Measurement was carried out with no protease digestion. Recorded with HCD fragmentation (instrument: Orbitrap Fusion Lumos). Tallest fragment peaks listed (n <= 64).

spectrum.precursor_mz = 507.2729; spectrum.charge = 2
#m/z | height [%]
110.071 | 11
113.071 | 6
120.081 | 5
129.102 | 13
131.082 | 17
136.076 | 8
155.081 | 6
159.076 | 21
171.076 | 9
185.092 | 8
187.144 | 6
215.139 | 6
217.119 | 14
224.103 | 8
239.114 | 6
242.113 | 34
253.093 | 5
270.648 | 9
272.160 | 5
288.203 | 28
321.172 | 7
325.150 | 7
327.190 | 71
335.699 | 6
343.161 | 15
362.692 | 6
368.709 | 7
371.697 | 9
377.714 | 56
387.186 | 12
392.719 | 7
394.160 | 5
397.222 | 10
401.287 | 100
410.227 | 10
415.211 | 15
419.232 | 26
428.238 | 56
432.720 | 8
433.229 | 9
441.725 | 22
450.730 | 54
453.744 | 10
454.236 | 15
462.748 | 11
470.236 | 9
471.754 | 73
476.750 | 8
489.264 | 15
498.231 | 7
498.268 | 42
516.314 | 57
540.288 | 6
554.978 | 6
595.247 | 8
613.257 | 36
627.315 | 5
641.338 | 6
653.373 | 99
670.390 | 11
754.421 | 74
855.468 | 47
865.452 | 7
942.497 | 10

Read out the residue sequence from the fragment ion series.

The 2+ precursor at m/z 507.2729 corresponds to a neutral mass of 1012.531 Da.

Starting from water plus a proton (19.018), the y series reads from the C-terminus:
y2 288.203: +269.185 = a gap that fits L/I + R (order open)
y3 401.287: +113.084 = L/I
y4 516.314: +115.027 = D
y5 653.373: +137.059 = H
y6 754.421: +101.048 = T
y7 855.468: +101.047 = T
y8 942.497: +87.029 = S
Remaining mass between the last y ion and MH+: 71.04 = A

b ladder, read from the N-terminal end, beginning with a proton (1.007):
b2 159.076: +158.069 = a gap that fits A + S, or G + T (order open)
b(n) 498.231: +339.155 = unidentified residues
b(n) 613.257: +115.026 = D
From the end of the b ladder to the whole peptide (MH+, less water): 382.27 = unidentified residues

Putting the steps together: ASTTHDL[gap 269.185]. This is not a full sequence. L stands for leucine or isoleucine, which have the same mass.

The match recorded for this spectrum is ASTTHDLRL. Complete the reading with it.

Gap 269.185 -> RL (269.185)
Calculated mass 1012.530 Da; observed 1012.531 Da.

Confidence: firm
Annotation: H immonium 110.07 | a2 131.08 | b2 159.08 | int(TH) 239.11 | b3-H2O 242.11 | int(HD) 253.09 | y2 288.20 | y5^2 327.19 | b4-H2O 343.16 | y6-H2O^2 368.71 | y6^2 377.71 | y3 401.29 | y7-H2O^2 419.23 | y7^2 428.24 | b8-H2O^2 432.72 | b8^2 441.73 | y8-H2O^2 462.75 | a5 470.24 | y8^2 471.75 | b5 498.23 | p-H2O^2 498.27 | y4 516.31 | b6-H2O 595.25 | b6 613.26 | y5 653.37 | y6 754.42 | y7 855.47 | y8 942.50